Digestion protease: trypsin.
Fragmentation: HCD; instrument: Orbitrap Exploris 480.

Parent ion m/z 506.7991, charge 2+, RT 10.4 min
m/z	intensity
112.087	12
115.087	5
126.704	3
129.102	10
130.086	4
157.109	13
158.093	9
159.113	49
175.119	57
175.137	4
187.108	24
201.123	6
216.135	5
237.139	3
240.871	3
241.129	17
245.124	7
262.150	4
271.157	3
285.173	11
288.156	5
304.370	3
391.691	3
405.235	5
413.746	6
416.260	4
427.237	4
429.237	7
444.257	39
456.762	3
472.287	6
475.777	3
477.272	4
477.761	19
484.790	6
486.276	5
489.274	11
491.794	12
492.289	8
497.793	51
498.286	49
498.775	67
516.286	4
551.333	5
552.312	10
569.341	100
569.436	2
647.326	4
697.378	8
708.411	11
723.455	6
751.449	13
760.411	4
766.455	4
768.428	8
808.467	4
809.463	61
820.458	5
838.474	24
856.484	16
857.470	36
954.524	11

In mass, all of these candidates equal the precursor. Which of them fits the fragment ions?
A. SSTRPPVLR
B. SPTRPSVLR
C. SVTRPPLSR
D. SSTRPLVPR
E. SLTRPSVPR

C, that is, SVTRPPLSR.

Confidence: 0.99
Explained peaks: 175.119 y1 | 262.150 y2 | 472.287 y4 | 569.341 y5 | 285.173 y5(2+) | 413.746 y7(2+) | 187.108 b2 | 288.156 b3 | 444.257 b4 | 271.157 b5(2+) | 751.449 b7 | 838.474 b8 | 157.109 y1-18 | 158.093 y1-17 | 245.124 y2-17 | 551.333 y5-18 | 552.312 y5-17 | 708.411 y6-17 | 808.467 y7-18 | 809.463 y7-17 | 405.235 y7-17(2+) | 820.458 b8-18 | 159.113 a2 | 416.260 a4 | 723.455 a7 | 497.793 parent-18(2+) | 498.286 parent-17(2+) | 201.123 VT internal | 112.087 immonium R-17